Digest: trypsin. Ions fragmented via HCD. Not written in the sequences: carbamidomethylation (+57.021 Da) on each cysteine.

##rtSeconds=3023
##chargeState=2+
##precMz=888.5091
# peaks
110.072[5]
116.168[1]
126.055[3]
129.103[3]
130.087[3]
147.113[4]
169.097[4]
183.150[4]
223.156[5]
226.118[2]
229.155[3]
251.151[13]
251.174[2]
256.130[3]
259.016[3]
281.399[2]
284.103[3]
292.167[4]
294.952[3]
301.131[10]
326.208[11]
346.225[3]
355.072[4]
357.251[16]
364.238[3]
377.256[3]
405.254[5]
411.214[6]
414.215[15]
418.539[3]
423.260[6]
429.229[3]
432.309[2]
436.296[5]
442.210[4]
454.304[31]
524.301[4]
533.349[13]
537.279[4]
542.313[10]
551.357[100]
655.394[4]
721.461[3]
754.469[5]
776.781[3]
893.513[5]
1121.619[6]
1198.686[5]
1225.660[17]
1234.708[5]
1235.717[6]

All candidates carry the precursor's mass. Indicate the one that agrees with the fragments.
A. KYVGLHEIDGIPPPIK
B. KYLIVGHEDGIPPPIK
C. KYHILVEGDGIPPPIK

Pick C, KYHILVEGDGIPPPIK. Matched b and y fragment ions: 7 for A, 8 for B and 14 for C.

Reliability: very strong, 99%
Identified fragments: imm H (110.07); y1-H2O (129.10); y1-NH3 (130.09); y1 (147.11); internal-HI-CO (223.16); internal-HI (251.15); b2 (292.17); internal-YH (301.13); y3 (357.25); internal-HIL (364.24); internal-IPPP (405.25); b3-H2O (411.21); internal-YHI (414.22); b3 (429.23); y4-H2O (436.30); y4 (454.30); b4-H2O (524.30); b4 (542.31); y5 (551.36); b5 (655.39); y7 (721.46); b6 (754.47); y9 (893.51); y11 (1121.62); b11 (1225.66); y12 (1234.71); y12 isotope (1235.72)